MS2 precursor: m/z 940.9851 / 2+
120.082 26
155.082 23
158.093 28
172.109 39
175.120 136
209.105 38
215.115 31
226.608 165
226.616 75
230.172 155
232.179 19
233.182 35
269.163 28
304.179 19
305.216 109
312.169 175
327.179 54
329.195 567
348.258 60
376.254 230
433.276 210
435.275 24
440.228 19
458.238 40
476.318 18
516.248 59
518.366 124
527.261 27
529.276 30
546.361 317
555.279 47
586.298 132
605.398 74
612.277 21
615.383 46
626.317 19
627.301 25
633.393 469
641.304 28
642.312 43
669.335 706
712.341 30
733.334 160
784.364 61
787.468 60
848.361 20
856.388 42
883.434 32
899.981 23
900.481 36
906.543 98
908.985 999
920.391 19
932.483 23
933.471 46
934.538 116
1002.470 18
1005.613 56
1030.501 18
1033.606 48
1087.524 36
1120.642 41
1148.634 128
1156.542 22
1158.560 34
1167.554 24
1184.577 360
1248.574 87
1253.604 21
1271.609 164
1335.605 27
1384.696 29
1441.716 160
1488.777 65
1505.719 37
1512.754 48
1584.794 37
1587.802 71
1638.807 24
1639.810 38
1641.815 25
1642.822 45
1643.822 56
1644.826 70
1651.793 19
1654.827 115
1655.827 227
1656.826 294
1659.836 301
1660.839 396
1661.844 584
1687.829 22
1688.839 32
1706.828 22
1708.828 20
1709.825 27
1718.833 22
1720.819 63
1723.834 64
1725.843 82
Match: (+304.21)-AGLSPGFVDM(+15.99)GAEPGR [99%]
Elemental formula: C75[13C]7H130N20[15N]2O26S | Intensity explained: 62% | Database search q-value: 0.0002 | Protein: Lysophospholipid acyltransferase LPCAT4 (Lpcat4, Q6NVG1) | Measured neutral mass: 1879.956 Da
Explained peaks: 175.120 [y1] | 329.195 [y3] | 458.238 [y4] | 529.276 [y5] | 586.298 [y6] | 733.334 [y7] | 848.361 [y8] | 1248.574 [y12] | 1335.605 [y13] | 1505.719 [y15] | 376.254 [b1] | 433.276 [b2] | 546.361 [b3] | 633.393 [b4] | 787.468 [b6] | 934.538 [b7] | 1033.606 [b8] | 1148.634 [b9] | 158.093 [y1-17] | 215.115 [y2-17] | 312.169 [y3-17] | 440.228 [y4-18] | 669.335 [y7-64] | 784.364 [y8-64] | 883.434 [y9-64] | 1030.501 [y10-64] | 1087.524 [y11-64] | 1184.577 [y12-64] | 1271.609 [y13-64] | 1384.696 [y14-64] | 1441.716 [y15-64] | 615.383 [b4-18] | 1488.777 [b13-64] | 1688.839 [b15-18] | 348.258 [a1] | 518.366 [a3] | 605.398 [a4] | 906.543 [a7] | 1005.613 [a8] | 1120.642 [a9] | 908.985 [p-64^2+] | 516.248 [internal-PGFVD] | 120.082 [imm. F] | 305.216 [intact tag]

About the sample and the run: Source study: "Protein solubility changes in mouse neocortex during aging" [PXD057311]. Organism(s): Mus musculus. Sample details: run type: fraction series; material: neocortex; fraction: basic pH fraction 64. Proteins were cut into peptides with trypsin. The spectra come from Orbitrap Exploris 480, and fragmentation was by HCD.